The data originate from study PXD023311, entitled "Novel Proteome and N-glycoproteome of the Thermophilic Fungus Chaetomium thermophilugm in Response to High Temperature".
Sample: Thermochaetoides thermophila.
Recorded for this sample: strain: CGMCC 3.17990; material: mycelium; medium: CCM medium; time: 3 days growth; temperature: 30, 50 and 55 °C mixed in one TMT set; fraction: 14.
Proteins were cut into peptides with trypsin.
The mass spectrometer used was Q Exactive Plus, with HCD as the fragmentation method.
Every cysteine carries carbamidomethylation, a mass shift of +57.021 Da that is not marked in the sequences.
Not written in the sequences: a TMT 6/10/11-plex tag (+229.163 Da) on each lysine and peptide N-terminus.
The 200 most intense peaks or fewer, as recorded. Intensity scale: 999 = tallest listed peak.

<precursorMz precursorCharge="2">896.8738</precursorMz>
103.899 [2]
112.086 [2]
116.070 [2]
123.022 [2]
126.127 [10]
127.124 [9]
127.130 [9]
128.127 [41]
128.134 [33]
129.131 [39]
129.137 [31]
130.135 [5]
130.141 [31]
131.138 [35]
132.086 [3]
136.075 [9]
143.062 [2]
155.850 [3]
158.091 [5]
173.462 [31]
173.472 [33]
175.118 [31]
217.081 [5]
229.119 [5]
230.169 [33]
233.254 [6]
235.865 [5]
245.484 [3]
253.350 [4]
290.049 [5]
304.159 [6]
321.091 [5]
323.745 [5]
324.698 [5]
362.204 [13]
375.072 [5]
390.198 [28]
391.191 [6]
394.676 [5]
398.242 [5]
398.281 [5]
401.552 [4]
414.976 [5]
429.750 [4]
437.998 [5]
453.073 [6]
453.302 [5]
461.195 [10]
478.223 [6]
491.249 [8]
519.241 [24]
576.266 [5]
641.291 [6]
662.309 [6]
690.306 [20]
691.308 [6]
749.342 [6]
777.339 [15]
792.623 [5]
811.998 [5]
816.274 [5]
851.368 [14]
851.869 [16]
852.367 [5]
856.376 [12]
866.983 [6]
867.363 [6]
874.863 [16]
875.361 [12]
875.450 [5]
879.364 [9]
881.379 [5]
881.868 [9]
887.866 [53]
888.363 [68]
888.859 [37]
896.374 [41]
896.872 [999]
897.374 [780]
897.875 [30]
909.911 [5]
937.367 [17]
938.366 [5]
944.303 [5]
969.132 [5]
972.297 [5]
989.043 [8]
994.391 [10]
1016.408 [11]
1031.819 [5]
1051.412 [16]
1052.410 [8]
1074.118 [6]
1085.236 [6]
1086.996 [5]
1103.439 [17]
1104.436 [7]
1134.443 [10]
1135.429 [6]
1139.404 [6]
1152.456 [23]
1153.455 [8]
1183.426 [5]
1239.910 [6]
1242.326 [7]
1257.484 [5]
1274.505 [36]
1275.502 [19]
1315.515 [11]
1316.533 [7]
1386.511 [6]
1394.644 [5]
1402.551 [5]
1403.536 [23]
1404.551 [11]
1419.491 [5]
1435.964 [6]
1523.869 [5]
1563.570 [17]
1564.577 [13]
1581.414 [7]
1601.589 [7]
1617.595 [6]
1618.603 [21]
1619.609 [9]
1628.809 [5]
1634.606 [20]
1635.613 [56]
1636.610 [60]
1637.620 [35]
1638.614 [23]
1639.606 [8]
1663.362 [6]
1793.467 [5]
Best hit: CEGNSCGGTYSSER
Estimated probability: 99%
Elemental formula: C66[13C]4H110N21[15N]O29S2; Monoisotopic mass: 1791.7355 Da; Share of listed intensity explained: 79%; Bonds covered: 13 of 13; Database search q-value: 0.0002
Peak annotations: imm(R-NH3) 112.09 | tag reporter 126.13 | tag reporter 127.12 | tag reporter 127.13 | tag reporter 128.13 | tag reporter 128.13 | tag reporter 129.13 | tag reporter 129.14 | tag reporter 130.14 | tag reporter 130.14 | tag reporter 131.14 | imm(Y) 136.08 | y_1-NH3 158.09 | y_1 175.12 | int SE 217.08 | cleaved tag 230.17 | y_2 304.16 | a_1 362.20 | b_1 390.20 | y_3 391.19 | y_4-NH3 461.20 | y_4 478.22 | a_2 491.25 | b_2 519.24 | b_3 576.27 | y_5 641.29 | a_4 662.31 | b_4 690.31 | b_4 M+1 691.31 | a_5 749.34 | b_5 777.34 | y_8 856.38 | p-H2O²⁺ 887.87 | p-NH3²⁺ 888.36 | p-NH3²⁺ M+1 888.86 | p²⁺ 896.87 | p²⁺ M+1 897.37 | p²⁺ M+2 897.88 | b_6 937.37 | b_6 M+1 938.37 | b_7 994.39 | y_9 1016.41 | b_8 1051.41 | b_8 M+1 1052.41 | y_10 1103.44 | y_10 M+1 1104.44 | b_9-H2O 1134.44 | b_9-NH3 1135.43 | b_9 1152.46 | b_9 M+1 1153.46 | y_12-NH3 1257.48 | y_12 1274.51 | y_12 M+1 1275.50 | b_10 1315.52 | y_13-NH3 1386.51 | b_11 1402.55 | y_13 1403.54 | y_13 M+1 1404.55 | b_13-NH3 1601.59